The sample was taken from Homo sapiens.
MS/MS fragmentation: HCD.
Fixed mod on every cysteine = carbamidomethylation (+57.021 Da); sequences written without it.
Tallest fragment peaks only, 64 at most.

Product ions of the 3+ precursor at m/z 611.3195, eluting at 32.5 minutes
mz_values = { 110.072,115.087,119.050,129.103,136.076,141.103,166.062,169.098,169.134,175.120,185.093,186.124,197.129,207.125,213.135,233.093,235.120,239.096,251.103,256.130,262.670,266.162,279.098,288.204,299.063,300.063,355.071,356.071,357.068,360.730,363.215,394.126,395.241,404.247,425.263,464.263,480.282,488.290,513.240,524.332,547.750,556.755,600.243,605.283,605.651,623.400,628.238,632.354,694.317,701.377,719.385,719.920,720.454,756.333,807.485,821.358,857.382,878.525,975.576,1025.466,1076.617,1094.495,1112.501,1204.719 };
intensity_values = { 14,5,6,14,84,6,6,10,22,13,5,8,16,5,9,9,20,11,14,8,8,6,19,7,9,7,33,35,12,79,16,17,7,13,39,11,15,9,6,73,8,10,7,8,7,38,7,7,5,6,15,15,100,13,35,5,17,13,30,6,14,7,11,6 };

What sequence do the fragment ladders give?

With a charge of 3+, the precursor at m/z 611.3195 amounts to 1830.937 Da as a neutral molecule.

Starting from water plus a proton (19.018), the y series reads from the C-terminus:
y1 175.120: +156.102 = R
y2 288.204: +113.084 = L/I
y3 425.263: +137.059 = H
y4 524.332: +99.069 = V
y5 623.400: +99.068 = V
y6 720.454: +97.054 = P
y7 807.485: +87.031 = S
y8 878.525: +71.040 = A
y9 975.576: +97.051 = P
y10 1076.617: +101.041 = T
y11 1204.719: +128.102 = K
Gap from the last y ion to MH+: 627.22 = a stretch that the mass alone does not identify

b series, N-terminal residue first, counted from a proton (1.007):
b2 279.098: +278.091 = possibly D + Y, or F + M, or M + M(+15.99)
b3 394.126: +115.028 = D
b5 628.238: +234.112 = possibly A + Y, or F + S, or H + P
b6 756.333: +128.095 = K
b7 857.382: +101.049 = T
b9 1025.466: +168.084 = possibly A + P
b10 1112.501: +87.035 = S

That gives {278.091}D{234.112}KTPASPVVHLR; these steps do not settle the rest. Any L could be I.

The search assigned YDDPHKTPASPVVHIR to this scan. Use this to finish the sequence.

278.091: YD, 278.090 by calculation
234.112: PH, 234.112 by calculation
The peptide's calculated mass is 1830.938 Da.

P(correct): 99%
Explained peaks: 110.072: H immonium, 136.076: Y immonium, 141.103: internal PA-CO, 169.098: internal PA, 169.134: internal PV-CO, 175.120: y1+, 185.093: internal SP, 197.129: internal PV, 207.125: internal PH-CO, 213.135: y3++, 235.120: internal PH, 251.103: a2+, 256.130: internal PAS, 262.670: y4++, 266.162: internal HK, 279.098: b2+, 288.204: y2+, 360.730: y6++, 363.215: internal PHK, 394.126: b3+, 395.241: y7-H2O++, 404.247: y7++, 425.263: y3+, 464.263: internal PHKT, 480.282: y13+++, 488.290: y9++, 513.240: b9++, 524.332: y4+, 547.750: b10-H2O++, 556.755: b10++, 600.243: a5+, 605.283: b11++, 605.651: p-NH3+++, 623.400: y5+, 628.238: b5+, 632.354: internal PHKTPA, 719.920: y13++, 720.454: y6+, 756.333: b6+, 807.485: y7+, 857.382: b7+, 878.525: y8+, 975.576: y9+, 1025.466: b9+, 1076.617: y10+, 1094.495: b10-H2O+, 1112.501: b10+, 1204.719: y11+